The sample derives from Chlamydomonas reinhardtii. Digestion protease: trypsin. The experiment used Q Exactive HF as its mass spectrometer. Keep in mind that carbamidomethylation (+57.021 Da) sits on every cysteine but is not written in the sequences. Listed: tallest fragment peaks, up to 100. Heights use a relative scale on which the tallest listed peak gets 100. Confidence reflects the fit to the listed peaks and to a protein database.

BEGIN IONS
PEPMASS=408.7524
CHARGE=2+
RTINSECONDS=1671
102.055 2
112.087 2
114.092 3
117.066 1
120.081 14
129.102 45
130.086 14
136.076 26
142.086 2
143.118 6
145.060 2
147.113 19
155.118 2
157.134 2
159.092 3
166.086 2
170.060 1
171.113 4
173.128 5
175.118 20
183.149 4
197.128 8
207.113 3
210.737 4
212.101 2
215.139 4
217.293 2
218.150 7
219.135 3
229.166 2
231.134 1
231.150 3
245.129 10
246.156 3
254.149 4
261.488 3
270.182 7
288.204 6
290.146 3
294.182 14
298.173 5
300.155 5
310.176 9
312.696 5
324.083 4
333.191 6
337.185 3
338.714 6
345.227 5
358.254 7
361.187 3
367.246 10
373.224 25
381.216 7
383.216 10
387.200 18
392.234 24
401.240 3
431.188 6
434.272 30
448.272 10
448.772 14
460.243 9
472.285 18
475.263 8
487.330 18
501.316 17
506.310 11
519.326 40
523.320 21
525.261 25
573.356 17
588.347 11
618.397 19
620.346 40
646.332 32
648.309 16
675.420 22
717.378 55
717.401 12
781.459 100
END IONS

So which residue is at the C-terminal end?
That is lysine (K).

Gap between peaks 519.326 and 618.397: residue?
The peaks are 99.071 apart, matching valine (V) with residue mass 99.068.

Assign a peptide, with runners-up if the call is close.
#1 [Formyl]-LGVKPFK [90%]

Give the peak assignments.
m/z 114.092: a1+
m/z 120.081: immonium F
m/z 129.102: y1-H2O+
m/z 130.086: y1-NH3+
m/z 142.086: b1+
m/z 147.113: y1+
m/z 171.113: a2+
m/z 270.182: a3+
m/z 294.182: y2+
m/z 298.173: b3+
m/z 373.224: y3-H2O+
m/z 501.316: y4-H2O+
m/z 519.326: y4+
m/z 523.320: b5+
m/z 618.397: y5+
m/z 675.420: y6+